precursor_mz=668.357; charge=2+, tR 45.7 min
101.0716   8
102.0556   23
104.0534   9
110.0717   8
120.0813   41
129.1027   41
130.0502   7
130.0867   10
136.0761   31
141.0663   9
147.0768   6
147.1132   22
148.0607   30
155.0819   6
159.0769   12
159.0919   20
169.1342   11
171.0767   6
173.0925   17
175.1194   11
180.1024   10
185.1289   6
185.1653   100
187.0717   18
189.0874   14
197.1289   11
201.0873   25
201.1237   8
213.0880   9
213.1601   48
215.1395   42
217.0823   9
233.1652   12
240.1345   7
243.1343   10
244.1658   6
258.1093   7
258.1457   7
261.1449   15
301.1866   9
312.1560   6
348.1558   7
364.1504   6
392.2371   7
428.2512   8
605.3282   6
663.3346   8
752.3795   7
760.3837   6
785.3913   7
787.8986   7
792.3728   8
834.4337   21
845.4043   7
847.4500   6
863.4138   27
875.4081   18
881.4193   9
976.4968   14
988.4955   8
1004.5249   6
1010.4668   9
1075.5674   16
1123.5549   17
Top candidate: VILEEKYEALE (almost certain, 99%)
Mods: none
Calculated mass: 1334.6969 Da
Explained intensity: 38%
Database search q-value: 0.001
From protein: Spectrin beta chain (LOC116290061, A0A6P8HCV3)
Residues: 1507-1517
Neutral mass: 1334.699 Da
Peptide ends: one end was not made by the enzyme
Residues the ladder does not order: V1-I2, K6-E8
Ion assignments: 102.0556 immonium E | 130.0502 y1-H2O | 136.0761 immonium Y | 148.0607 y1 | 185.1653 a2 | 213.1601 b2 | 243.1343 y2-H2O | 261.1449 y2 | 364.1504 internal YEA | 752.3795 y6 | 863.4138 y7-H2O | 881.4193 y7 | 1004.5249 b8 | 1010.4668 y8 | 1075.5674 b9 | 1123.5549 y9

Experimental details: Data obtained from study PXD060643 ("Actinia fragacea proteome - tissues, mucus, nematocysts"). Sampled organism(s): Actinia fragacea. The sample: extract: SDT buffer protein extract, trypsin digest. Enzymatic digestion was performed using trypsin. MS2 spectra: HCD, acquired on Q Exactive HF.